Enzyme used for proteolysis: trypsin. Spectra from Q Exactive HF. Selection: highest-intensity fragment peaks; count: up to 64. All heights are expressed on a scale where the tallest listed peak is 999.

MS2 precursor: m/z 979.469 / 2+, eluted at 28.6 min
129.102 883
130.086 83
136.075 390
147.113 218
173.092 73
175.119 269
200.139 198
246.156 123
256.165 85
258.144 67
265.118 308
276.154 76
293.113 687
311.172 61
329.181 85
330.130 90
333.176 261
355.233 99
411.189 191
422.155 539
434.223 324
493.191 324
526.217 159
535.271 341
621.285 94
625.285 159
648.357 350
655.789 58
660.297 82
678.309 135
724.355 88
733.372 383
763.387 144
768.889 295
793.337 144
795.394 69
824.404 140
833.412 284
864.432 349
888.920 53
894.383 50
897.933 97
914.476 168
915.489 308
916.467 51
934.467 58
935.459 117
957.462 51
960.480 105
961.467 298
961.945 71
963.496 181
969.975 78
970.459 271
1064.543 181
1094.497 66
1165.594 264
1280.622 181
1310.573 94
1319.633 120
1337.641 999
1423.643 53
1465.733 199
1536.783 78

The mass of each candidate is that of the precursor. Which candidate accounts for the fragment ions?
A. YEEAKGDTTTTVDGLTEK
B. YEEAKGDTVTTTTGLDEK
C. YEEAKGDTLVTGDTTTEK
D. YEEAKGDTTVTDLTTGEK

D. How many b and y ions match? 20 for A, 22 for B, 19 for C and 29 for D.

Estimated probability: 0.99
Matched peaks:
  129.102 y1-H2O+
  130.086 y1-NH3+
  136.075 imm Y
  147.113 y1+
  200.139 AK internal
  258.144 y2-H2O+
  265.118 a2+
  276.154 y2+
  293.113 b2+
  311.172 EAK-H2O internal
  329.181 EAK internal
  330.130 EEA internal
  333.176 y3+
  422.155 b3+
  434.223 y4+
  493.191 b4+
  535.271 y5+
  621.285 b5+
  648.357 y6+
  655.789 b12++
  660.297 b6-H2O+
  678.309 b6+
  733.372 y14++
  763.387 y7+
  768.889 y15++
  793.337 b7+
  824.404 y16-H2O++
  833.412 y16++
  864.432 y8+
  888.920 y17-H2O++
  894.383 b8+
  897.933 y17++
  963.496 y9+
  970.459 precursor-H2O++
  1064.543 y10+
  1094.497 b10+
  1165.594 y11+
  1280.622 y12+
  1310.573 b12+
  1319.633 y13-H2O+
  1337.641 y13+
  1465.733 y14+
  1536.783 y15+